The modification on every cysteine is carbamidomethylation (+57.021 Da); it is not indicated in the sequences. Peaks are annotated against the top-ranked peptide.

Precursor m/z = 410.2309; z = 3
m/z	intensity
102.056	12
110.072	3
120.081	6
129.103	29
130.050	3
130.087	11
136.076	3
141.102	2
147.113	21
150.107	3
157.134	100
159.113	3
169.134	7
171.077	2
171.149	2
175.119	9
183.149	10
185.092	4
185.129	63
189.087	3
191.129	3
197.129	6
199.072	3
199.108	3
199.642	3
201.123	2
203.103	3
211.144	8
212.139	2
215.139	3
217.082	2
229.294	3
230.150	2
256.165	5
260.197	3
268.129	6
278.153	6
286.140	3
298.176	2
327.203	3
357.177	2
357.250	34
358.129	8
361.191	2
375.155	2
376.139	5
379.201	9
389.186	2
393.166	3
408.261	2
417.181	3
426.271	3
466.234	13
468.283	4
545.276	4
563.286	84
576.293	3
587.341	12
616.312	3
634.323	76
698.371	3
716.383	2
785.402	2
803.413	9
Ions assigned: 147.113 = y1 +K; 260.197 = y2 +L; 357.250 = y3 +P; 587.341 = y5 +TE; 716.383 = y6 +E; 803.413 = y7 +S; 230.150 = b2 +KT; 327.203 = b3 +P; 426.271 = b4 +V; 129.103 = y1-18; 130.087 = y1-17; 468.283 = y4-18; 698.371 = y6-18; 785.402 = y7-18; 212.139 = b2-18; 408.261 = b4-18; 102.056 = Imm-E
Proposed peptide: KTPVSETEPLK
Certainty: 0.99
Runners-up: -
PTMs: none; Monoisotopic mass: 1227.6711 Da; Mass error: -0.2 ppm; Bond coverage: 8 of 10; Protein: Proliferation marker protein Ki-67 (Mki67, E9PVX6); Taxon: Mus musculus; Neutral mass: 1227.671 Da

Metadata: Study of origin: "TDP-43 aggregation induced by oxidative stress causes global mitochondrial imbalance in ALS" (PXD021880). Sample species: Mus musculus. Digestion of the proteins employed trypsin. The instrument in this experiment was Q Exactive HF. These are deconvoluted peaks, so an ion of higher charge, the precursor included, can appear at its 1+ m/z.